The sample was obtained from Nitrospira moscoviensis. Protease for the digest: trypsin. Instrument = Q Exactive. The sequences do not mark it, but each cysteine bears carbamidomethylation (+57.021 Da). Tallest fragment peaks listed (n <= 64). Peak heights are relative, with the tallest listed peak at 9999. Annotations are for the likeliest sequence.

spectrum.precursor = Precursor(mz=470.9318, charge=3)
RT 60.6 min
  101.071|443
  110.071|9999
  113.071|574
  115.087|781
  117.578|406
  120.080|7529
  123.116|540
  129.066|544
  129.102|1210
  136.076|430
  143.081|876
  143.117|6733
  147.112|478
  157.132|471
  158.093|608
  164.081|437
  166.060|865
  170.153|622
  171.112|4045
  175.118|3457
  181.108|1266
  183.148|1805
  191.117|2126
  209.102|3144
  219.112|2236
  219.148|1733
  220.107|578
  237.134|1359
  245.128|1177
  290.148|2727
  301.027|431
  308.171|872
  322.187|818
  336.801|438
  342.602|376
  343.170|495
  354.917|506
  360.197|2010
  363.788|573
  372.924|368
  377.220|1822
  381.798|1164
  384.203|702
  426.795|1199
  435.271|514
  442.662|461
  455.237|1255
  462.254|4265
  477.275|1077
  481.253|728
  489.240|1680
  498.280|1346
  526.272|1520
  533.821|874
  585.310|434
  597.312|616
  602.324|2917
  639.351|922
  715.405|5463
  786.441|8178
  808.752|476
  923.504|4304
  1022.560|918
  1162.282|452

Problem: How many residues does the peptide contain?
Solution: Peptide length = 13 residues.

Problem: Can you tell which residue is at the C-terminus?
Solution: Arginine, symbol R.

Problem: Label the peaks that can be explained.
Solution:
175.118	y1
360.197	y3
489.240	y4
602.324	y5
715.405	y6
786.441	y7
923.504	y8
462.254	y8++
1022.560	y9
171.112	b2
158.093	y1-NH3
343.170	y3-NH3
143.117	a2
115.087	internal AA-CO
143.081	internal AA
181.108	internal HA-CO
191.117	internal AF-CO
209.102	internal HA
219.112	internal AF
237.134	internal VH
290.148	internal AAF
308.171	internal VHA
322.187	internal HAI
384.203	internal FVH
435.271	internal HAIL
455.237	internal AFVH
110.071	Imm-H
120.080	Imm-F

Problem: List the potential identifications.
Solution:
1) VAAFVHAILEANR: confident

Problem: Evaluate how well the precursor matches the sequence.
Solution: -3.1 ppm, based on a calculated m/z of 470.9333.

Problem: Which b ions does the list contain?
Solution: b2.